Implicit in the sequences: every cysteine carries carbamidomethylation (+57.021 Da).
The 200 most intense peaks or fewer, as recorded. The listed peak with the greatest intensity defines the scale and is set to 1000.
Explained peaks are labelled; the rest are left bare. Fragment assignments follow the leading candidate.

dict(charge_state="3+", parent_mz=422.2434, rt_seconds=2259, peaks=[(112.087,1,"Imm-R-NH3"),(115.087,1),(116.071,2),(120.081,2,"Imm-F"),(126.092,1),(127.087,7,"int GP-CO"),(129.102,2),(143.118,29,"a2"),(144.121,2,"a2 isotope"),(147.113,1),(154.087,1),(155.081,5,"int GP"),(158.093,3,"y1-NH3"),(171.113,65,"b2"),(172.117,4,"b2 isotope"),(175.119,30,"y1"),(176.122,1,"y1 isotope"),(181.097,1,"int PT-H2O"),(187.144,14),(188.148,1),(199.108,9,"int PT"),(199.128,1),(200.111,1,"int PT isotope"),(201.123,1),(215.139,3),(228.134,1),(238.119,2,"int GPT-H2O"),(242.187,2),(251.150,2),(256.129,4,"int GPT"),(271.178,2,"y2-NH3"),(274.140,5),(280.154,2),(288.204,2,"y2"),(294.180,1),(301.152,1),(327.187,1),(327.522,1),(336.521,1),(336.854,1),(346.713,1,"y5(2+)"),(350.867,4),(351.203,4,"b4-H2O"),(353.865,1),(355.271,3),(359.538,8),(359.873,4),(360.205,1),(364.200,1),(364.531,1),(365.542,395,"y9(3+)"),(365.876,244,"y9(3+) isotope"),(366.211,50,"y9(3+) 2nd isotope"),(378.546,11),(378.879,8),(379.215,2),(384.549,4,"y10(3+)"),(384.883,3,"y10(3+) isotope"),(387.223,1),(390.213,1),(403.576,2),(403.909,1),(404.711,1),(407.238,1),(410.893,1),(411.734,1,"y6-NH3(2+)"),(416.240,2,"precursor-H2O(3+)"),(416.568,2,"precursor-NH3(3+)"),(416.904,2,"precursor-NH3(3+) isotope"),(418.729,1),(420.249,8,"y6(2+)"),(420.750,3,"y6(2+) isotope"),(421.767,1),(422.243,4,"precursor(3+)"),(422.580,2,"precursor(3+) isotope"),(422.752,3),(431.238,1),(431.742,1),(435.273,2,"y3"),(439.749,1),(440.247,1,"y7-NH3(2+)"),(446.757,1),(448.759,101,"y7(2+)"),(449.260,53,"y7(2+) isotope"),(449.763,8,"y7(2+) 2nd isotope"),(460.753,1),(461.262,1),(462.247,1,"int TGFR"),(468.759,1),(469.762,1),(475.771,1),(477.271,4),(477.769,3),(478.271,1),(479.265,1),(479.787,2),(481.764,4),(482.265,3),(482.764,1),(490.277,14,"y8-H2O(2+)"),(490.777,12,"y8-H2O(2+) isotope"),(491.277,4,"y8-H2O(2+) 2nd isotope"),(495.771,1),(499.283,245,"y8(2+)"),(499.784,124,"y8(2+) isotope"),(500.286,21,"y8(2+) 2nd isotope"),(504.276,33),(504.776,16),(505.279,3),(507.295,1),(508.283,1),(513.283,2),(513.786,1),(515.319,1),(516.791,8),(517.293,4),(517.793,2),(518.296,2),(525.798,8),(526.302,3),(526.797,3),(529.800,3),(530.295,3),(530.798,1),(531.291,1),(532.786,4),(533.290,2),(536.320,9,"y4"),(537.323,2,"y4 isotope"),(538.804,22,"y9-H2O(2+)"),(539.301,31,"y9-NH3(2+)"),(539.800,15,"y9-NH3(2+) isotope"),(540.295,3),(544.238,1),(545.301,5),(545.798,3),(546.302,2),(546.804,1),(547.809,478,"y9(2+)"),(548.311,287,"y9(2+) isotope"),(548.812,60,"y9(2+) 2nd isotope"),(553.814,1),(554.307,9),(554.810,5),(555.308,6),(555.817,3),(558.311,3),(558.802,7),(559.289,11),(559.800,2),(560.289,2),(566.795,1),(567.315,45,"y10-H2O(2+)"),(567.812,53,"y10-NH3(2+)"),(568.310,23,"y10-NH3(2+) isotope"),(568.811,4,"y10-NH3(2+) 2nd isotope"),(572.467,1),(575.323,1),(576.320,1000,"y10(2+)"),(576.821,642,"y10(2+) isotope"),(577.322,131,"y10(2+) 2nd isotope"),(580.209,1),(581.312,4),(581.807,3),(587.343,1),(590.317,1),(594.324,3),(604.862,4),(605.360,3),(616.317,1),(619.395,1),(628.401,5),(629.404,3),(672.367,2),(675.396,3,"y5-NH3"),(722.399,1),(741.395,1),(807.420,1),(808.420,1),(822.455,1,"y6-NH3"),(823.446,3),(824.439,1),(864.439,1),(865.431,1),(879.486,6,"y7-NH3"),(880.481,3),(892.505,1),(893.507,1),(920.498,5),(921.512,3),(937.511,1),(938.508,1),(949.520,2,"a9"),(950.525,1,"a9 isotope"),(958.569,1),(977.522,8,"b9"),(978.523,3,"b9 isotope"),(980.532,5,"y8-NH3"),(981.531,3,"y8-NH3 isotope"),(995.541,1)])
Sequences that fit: {"LGPTGFRTFIR": 0.99}
Modifications: none; Explained intensity: 92%; Bonds covered: 10 of 10; Measured neutral mass: 1263.708 Da; Residues whose order the peaks leave open: none

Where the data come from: The data were collected using HCD fragmentation. The peptides are synthetic standards.